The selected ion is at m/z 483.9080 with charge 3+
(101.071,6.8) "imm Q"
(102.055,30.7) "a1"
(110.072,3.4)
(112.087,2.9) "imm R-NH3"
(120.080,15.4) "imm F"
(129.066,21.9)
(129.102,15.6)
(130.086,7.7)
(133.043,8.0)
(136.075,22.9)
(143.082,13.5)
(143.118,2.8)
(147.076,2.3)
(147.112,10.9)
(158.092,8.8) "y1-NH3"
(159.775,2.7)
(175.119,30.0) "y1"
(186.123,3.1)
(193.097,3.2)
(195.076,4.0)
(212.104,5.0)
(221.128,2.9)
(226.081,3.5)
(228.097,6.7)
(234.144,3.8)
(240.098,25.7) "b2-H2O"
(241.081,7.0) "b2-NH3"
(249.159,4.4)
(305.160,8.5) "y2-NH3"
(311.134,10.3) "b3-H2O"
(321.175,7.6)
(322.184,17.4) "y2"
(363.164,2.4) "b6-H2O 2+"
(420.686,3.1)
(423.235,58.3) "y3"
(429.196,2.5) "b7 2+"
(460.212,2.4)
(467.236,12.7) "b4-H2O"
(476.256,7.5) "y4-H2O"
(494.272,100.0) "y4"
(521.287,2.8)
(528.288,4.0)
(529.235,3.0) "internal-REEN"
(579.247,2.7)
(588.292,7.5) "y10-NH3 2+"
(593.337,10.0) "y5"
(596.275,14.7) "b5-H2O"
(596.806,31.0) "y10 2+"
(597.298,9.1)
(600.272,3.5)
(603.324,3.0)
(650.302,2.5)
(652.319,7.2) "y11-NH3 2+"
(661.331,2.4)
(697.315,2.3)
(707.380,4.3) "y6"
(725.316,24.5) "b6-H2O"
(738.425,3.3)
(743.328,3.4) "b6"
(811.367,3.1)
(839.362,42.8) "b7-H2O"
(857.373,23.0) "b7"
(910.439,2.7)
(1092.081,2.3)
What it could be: {"EQAREENVATFR": 0.99}
Calculated monoisotopic mass: 1448.7008 Da
Mass error: +0.9 ppm
Intensity explained: 72%
Bonds covered: 7 of 11
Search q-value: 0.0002
Protein match: Neurexin-3 (NRXN3, Q9Y4C0)
Protein positions: 251-262
Specificity: one end was not made by the enzyme
Order taken from the database: E1-Q2, A3-E6

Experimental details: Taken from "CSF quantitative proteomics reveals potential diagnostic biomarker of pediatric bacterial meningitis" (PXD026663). Sample organism: Homo sapiens. Cleavage enzyme: trypsin. Spectra from Q Exactive. Peaks come from MaxQuant's processed lists, in which most multiply charged fragments are given as 1+.